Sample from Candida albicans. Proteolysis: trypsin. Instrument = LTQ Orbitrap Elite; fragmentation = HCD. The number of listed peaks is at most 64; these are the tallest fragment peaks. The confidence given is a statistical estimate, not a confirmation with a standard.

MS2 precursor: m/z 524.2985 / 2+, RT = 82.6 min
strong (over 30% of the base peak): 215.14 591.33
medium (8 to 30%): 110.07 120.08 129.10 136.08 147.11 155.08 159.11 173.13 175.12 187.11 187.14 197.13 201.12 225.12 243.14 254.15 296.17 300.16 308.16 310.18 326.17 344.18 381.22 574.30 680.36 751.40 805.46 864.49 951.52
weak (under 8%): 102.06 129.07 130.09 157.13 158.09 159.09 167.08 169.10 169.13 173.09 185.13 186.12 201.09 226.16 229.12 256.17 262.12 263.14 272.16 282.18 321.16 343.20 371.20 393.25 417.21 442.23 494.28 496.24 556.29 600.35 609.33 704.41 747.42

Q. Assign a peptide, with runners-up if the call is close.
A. ELTIPGVYR
ID confidence: near certain
Other candidates: none close

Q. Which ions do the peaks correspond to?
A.
102.06 → a1+
136.08 → imm(Y)
155.08 → internal-PG
158.09 → y1-NH3+
175.12 → y1+
215.14 → a2+
225.12 → b2-H2O+
243.14 → b2+
254.15 → internal-PGV
263.14 → internal-VY
296.17 → y5++
321.16 → y2-NH3+
326.17 → b3-H2O+
344.18 → b3+
417.21 → internal-PGVY
494.28 → y4+
574.30 → y5-NH3+
591.33 → y5+
704.41 → y6+
805.46 → y7+

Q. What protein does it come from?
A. Uncharacterized protein (CAALFM_C201690WA, Q5ALU6), residues 148 to 156.

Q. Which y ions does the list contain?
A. y1, y4, y5, y6 and y7.

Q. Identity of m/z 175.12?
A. Ion: y1+. m/z: 175.12. Corresponds to the last residue (R), charge 1+.

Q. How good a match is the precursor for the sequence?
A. The mass error is +6.1 ppm, as the calculated m/z is 524.2953.